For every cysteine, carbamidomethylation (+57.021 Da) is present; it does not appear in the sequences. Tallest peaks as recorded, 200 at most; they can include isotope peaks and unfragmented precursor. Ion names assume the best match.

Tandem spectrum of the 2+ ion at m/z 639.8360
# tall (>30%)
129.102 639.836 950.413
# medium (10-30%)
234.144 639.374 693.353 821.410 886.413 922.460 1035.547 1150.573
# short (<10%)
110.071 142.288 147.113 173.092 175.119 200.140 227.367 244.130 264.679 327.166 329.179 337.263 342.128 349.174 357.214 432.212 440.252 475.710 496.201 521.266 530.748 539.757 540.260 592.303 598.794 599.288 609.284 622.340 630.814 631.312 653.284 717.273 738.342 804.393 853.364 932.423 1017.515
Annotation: y1 = 175.119 | y5 = 521.266 | y6 = 592.303 | y7 = 693.353 | y8 = 821.410 | y9 = 922.460 | y10 = 1035.547 | y11 = 1150.573 | b2 = 244.130 | b3 = 357.214 | y8-NH3 = 804.393 | b4-H2O = 440.252 | p++ = 639.836
Likeliest peptide: KDLTQTASSTAR, probability 99%
Calculated mass: 1277.6575 Da
Intensity explained: 36%
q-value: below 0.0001
Species: Homo sapiens
Precursor neutral mass: 1277.657 Da
Order taken from the database: S8-A11

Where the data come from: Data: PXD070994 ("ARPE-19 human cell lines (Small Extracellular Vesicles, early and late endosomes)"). The sample was obtained from Homo sapiens. Experimental condition: strain: ARPE-19; material: late endosomes; genotype: wild type. Peptides were generated by digestion with trypsin. Recorded on Q Exactive HF.